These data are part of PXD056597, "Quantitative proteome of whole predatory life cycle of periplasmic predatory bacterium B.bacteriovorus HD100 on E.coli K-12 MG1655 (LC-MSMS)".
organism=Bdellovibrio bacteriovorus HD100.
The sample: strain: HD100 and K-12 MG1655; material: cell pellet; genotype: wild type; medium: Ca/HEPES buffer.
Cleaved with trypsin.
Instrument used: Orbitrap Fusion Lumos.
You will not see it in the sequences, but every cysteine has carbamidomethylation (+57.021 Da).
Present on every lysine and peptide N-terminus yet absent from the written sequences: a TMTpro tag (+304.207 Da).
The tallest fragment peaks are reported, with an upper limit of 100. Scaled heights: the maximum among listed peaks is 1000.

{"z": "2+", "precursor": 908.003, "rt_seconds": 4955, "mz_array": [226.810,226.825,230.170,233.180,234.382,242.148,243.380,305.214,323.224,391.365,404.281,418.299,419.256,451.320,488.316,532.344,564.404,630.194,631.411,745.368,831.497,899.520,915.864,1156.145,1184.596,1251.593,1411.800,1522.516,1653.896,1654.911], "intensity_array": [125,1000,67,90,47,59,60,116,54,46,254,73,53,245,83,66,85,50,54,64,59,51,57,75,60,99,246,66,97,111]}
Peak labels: 451.320 y1, 305.214 intact tag, 1251.593 b9, 564.404 y2, 532.344 b2, 1184.596 y8, 631.411 b3, 419.256 b1
Peptide call: NLVEMMGGDIK
Reliability: secure, 99%
Close rivals: nothing close
Modifications: only the fixed ones
Theoretical neutral mass: 1813.9927 Da
Cleavages seen: 5 of 10
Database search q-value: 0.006
Species: Bdellovibrio bacteriovorus
Order not fixed by the main ion series: E4-D9